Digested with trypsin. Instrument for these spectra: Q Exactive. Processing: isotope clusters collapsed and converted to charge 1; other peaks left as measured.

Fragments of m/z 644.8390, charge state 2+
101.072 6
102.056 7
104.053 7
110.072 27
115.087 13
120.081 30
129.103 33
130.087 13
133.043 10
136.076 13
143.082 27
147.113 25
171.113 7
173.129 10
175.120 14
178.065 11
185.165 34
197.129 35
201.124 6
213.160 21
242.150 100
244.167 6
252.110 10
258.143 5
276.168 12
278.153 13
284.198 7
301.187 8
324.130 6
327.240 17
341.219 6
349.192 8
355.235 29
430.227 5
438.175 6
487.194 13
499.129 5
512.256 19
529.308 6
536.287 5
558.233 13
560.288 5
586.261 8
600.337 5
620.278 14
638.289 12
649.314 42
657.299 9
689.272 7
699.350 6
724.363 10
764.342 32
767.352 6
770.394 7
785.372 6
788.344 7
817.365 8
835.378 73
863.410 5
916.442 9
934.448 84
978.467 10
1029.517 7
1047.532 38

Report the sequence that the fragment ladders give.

Precursor neutral mass is 1287.663 Da (m/z 644.8390, charge state 2+).

y ions in order from the C-terminus, measured from water plus a proton (19.018):
y1 147.113: +128.095 = K
y2 278.153: +131.040 = M
y3 349.192: +71.039 = A
y4 512.256: +163.064 = Y
y5 649.314: +137.058 = H
y6 764.342: +115.028 = possibly D
y7 835.378: +71.036 = A
y8 934.448: +99.070 = V
y9 1047.532: +113.084 = L/I
Intact peptide (MH+) less the final y ion: 241.14 = possibly L/I + Q (order not shown)

b ladder, starting at 1.007 for a proton, read from the N-terminus:
b2 143.082: +142.075 = possibly A + A
b3 242.150: +99.068 = V
b4 355.235: +113.085 = L/I

From these steps alone: {142.075}VLVA{115.028}HYAMK. Leu and Ile weigh the same, so both are written L.

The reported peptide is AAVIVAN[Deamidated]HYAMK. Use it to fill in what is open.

142.075 Da is AA, whose residues add up to 142.074.
115.028 Da is N[Deamidated], whose residues add up to 115.027.
Its calculated mass is 1287.665 Da, and the precursor gives 1287.663.

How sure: confident, 99%
Peak annotations: 104.05: Imm-M, 110.07: Imm-H, 115.09: a2, 129.10: y1-H2O, 130.09: y1-NH3, 136.08: Imm-Y, 143.08: b2, 147.11: y1, 171.11: int. AV, 185.17: int. VI-CO, 213.16: int. VI, 242.15: b3, 278.15: y2, 284.20: int. AVI, 324.13: int. AN[Deamidated]H, 327.24: a4, 349.19: y3, 355.24: b4, 487.19: int. AN[Deamidated]HY, 512.26: y4, 649.31: y5, 764.34: y6, 835.38: y7, 934.45: y8, 1047.53: y9